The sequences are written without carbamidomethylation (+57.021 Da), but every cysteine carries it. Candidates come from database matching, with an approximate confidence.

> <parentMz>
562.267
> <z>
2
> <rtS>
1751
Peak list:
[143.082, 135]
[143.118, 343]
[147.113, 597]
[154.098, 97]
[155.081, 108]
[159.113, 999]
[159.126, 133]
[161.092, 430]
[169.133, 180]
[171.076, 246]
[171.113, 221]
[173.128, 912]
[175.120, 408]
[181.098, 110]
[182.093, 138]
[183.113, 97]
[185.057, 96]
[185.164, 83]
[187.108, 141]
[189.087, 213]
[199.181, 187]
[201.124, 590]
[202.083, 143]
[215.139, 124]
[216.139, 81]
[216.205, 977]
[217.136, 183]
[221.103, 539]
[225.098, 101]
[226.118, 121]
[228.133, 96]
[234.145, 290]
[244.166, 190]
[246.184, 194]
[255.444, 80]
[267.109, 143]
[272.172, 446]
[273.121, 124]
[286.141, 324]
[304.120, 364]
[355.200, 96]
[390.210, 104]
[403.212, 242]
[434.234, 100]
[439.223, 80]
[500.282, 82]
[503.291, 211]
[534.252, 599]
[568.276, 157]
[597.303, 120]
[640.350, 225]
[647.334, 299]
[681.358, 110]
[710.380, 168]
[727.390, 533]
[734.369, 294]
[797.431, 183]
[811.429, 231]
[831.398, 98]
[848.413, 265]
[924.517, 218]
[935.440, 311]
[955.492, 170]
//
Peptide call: TSSNSLMMPR
Chance of being right: 0.99
Next best: none
Modifications: none
Elemental formula: C44H78N14O16S2
Calculated monoisotopic mass: 1122.5162 Da
Matched intensity: 24%
Bonds covered: 8 of 9
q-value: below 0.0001
Measured neutral mass: 1122.519 Da
Stretches of unproven order: T1-S2
Assigned peaks: a2+ 161.092 | b2-H2O+ 171.076 | y1+ 175.120 | b2+ 189.087 | y2+ 272.172 | y3+ 403.212 | y4+ 534.252 | y5+ 647.334 | y6+ 734.369 | y7+ 848.413 | y8+ 935.440
Another precursor seems to contribute: SILTLSHEPK [z=2] - y1+ 147.113 | b2+ 201.124 | y2+ 244.166 | y5+ 597.303 | y6+ 710.380 | y7+ 811.429 | y8+ 924.517

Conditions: Biological source: Bos taurus. The sample: material: anterior pituitary; time: 21 weeks of age. The proteins underwent trypsin digestion. Fragmentation was carried out by HCD, with Q Exactive HF as the instrument.